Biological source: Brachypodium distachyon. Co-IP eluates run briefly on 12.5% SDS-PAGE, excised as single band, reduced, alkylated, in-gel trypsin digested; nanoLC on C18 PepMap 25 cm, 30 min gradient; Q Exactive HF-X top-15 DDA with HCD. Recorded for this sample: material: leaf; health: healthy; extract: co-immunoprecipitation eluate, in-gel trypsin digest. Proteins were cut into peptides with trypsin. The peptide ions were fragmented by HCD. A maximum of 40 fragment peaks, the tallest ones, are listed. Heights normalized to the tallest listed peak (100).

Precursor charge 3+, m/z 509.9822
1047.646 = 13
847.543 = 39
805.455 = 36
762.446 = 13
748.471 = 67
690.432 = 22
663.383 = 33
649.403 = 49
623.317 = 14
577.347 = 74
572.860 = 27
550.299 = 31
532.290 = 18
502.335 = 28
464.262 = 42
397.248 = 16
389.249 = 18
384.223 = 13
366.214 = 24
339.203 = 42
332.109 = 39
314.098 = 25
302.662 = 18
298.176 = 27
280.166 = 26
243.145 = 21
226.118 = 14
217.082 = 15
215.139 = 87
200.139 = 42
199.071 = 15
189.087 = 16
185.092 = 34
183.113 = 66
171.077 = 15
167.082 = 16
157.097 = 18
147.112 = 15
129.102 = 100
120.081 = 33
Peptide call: QVGVPSIVVFLNKK
Est. probability: 99%
Next best: n/a
Mods: none; Chemical formula: C72H122N18O18; Share of listed intensity explained: 47%; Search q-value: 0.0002; Taxon: Brachypodium distachyon; Order taken from the database: Q1-V4, S6-I7, N12-K13
Annotated peaks:
120.08 → Imm-F
129.10 → y1-18
147.11 → y1
200.14 → a2
280.17 → int(PSI-18)
298.18 → int(PSI)
366.21 → b4-18
384.22 → b4
389.25 → y3
502.34 → y4
550.30 → b6-18
572.86 → y10^2
649.40 → y5
663.38 → b7-18
748.47 → y6
762.45 → b8-18
847.54 → y7
1047.65 → y9